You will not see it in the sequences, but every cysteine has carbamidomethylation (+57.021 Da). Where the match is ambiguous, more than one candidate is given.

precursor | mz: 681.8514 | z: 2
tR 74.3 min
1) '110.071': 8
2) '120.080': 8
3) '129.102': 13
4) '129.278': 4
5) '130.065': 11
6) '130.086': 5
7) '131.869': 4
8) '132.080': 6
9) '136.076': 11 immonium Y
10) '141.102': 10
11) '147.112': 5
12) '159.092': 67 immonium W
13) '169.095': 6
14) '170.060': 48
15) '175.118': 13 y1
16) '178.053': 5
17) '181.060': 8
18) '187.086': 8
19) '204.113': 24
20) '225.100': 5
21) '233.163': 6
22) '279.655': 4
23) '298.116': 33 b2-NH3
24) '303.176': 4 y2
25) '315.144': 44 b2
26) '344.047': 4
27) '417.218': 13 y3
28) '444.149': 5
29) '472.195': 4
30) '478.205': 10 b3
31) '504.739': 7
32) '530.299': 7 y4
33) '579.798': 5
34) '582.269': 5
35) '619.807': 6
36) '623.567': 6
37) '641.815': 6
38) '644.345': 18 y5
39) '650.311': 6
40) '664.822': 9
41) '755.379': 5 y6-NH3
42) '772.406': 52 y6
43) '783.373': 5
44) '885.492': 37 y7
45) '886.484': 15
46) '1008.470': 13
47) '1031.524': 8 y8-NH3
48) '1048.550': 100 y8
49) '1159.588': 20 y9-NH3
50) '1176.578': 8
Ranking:
1) WQYIQNLNQR	0.99
PTMs: none
Elemental formula: C61H91N19O17
Monoisotopic mass: 1361.6840 Da
Precursor error: +3.1 ppm
Bonds covered: 8 of 9
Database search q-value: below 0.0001
Organism: Bacillus atrophaeus
Neutral mass: 1361.688 Da

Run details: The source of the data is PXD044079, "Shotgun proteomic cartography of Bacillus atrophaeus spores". Biological source: Bacillus atrophaeus ATCC 9372. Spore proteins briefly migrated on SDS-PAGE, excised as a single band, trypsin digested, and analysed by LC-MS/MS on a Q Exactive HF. Sample details: strain: ATCC 9372; material: spores; extract: SDS-PAGE single band, trypsin digest. Proteins were proteolysed with trypsin. Instrument = Q Exactive HF.